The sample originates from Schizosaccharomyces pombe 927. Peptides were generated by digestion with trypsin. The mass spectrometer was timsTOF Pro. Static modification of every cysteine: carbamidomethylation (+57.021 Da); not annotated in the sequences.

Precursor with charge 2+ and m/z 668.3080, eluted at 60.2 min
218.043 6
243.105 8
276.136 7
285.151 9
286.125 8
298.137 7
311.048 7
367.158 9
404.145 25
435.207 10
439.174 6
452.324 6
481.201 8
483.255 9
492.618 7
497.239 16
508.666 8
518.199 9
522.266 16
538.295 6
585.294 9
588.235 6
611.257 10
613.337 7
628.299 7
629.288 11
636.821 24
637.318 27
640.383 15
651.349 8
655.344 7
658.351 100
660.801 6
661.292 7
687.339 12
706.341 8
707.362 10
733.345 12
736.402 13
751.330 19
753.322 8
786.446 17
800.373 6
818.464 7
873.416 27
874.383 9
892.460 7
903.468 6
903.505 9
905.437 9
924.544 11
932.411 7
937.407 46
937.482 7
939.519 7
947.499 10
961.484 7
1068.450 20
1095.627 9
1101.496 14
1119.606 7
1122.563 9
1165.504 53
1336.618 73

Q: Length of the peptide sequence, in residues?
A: 11 amino acid residues.

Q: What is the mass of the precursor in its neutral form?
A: Evaluating 2 × (m/z − 1.00728) gives 1334.601 Da.

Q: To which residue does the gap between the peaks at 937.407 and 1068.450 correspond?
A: The interval measures 131.043 and matches methionine (M), residue mass 131.040.

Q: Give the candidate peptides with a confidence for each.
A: LGPMWDNM(ox)VEK
Assignment confidence: 99%

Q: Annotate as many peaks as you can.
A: 522.266 = y4, 751.330 = y6, 937.407 = y7, 1068.450 = y8, 1165.504 = y9, 585.294 = b5, 367.158 = y6-18(2+), 873.416 = y7-64

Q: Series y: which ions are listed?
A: y4, y6, y7, y8 and y9.

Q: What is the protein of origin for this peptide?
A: Uncharacterized protein C3D6.13c (SPBC3D6.13c, P87178), residues 60 to 70.

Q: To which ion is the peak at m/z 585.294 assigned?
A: The ion observed at m/z 585.294 is b5. It represents the first 5 residues (LGPMW), charge 1+.